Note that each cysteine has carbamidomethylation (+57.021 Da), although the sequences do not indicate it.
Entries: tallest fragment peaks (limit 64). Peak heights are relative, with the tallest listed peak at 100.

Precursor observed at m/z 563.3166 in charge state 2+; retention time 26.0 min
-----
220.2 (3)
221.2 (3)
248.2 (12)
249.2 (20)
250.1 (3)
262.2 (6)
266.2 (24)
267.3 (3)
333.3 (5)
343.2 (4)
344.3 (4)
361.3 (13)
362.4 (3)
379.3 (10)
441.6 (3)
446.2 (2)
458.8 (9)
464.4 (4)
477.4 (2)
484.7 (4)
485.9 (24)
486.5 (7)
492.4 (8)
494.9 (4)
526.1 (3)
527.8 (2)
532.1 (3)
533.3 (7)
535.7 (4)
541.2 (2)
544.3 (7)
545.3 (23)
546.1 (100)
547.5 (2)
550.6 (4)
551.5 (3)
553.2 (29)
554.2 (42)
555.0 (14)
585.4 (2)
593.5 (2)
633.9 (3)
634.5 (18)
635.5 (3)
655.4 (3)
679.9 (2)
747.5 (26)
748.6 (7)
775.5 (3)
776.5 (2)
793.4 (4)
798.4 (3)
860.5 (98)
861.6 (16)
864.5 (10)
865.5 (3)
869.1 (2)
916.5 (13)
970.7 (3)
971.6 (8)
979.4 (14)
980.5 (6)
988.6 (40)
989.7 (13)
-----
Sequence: HQLITSLADK
Confidence in the match: confident
Modified residues: none | Molecular formula: C49H84N14O16 | Mass error: -0.3 ppm | Matched intensity: 62% | Measured neutral mass: 1124.619 Da
Fragment assignments: b2-H2O 248.2, b2-NH3 249.2, y2 262.2, b2 266.2, y3 333.3, b3-H2O 361.3, b3-H2O isotope 362.4, b3 379.3, y4 446.2, a4 464.4, y9-H2O^2 485.9, b4 492.4, y5 533.3, precursor-H2O^2 554.2, b5 593.5, y6 634.5, y6 isotope 635.5, y7 747.5, y7 isotope 748.6, b7-H2O 775.5, b7 793.4, y8 860.5, y8 isotope 861.6, b8 864.5, b8 isotope 865.5, y9-NH3 971.6, b9 979.4, b9 isotope 980.5, y9 988.6, y9 isotope 989.7

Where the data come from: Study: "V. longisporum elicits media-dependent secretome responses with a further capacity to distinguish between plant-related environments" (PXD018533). The sample was prepared from Verticillium longisporum. Peptides were produced with trypsin as the protease. The spectra come from LTQ Orbitrap Velos, and fragmentation was by CID. Fragments were measured at unit resolution, so match them within 0.5 m/z.